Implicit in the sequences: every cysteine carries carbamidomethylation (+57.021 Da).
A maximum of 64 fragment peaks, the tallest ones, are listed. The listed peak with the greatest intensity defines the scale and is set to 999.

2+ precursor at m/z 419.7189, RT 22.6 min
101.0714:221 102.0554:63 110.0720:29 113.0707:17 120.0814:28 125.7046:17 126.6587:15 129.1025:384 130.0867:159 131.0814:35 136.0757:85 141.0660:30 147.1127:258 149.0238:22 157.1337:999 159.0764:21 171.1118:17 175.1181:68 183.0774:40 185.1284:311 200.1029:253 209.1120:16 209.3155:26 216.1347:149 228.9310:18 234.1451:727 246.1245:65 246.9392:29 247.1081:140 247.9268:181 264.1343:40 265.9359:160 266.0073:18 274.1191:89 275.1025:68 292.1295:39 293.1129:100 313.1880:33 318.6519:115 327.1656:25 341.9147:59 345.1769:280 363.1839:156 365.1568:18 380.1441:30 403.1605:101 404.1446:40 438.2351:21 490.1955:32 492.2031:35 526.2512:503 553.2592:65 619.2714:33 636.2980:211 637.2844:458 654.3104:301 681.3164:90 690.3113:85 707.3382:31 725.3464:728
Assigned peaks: 147.1127 = y1 +K, 234.1451 = y2 +S, 363.1839 = y3 +E, 526.2512 = y4 +Y, 654.3104 = y5 +Q, 725.3464 = y6 +A, 185.1284 = b2 +LA, 313.1880 = b3 +Q, 129.1025 = y1-H2O, 130.0867 = y1-NH3, 216.1347 = y2-H2O, 345.1769 = y3-H2O, 636.2980 = y5-H2O, 637.2844 = y5-NH3, 318.6519 = y5-H2O(2+), 707.3382 = y6-H2O, 157.1337 = a2, 200.1029 = internal-AQ, 264.1343 = internal-QY-CO, 275.1025 = internal-YE-H2O, 292.1295 = internal-QY, 293.1129 = internal-YE, 380.1441 = internal-YES, 101.0714 = imm(Q), 102.0554 = imm(E), 136.0757 = imm(Y)
Top hit: LAQYESK
Assignment confidence: 0.99
Modified residues: none
Molecular formula: C37H59N9O13
Calculated mass: 837.4232 Da
Error: +0.0 ppm
Explained intensity: 80%
From protein: Elongation factor 1-beta (EEF1B2, P24534)
Measured neutral mass: 837.423 Da

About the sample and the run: This one is from Homo sapiens. The sample: run type: fraction series; material: kidney cortex biopsy, pooled; fraction: gel slice 18. Enzyme used for proteolysis: trypsin. The peptides were measured on Q Exactive HF.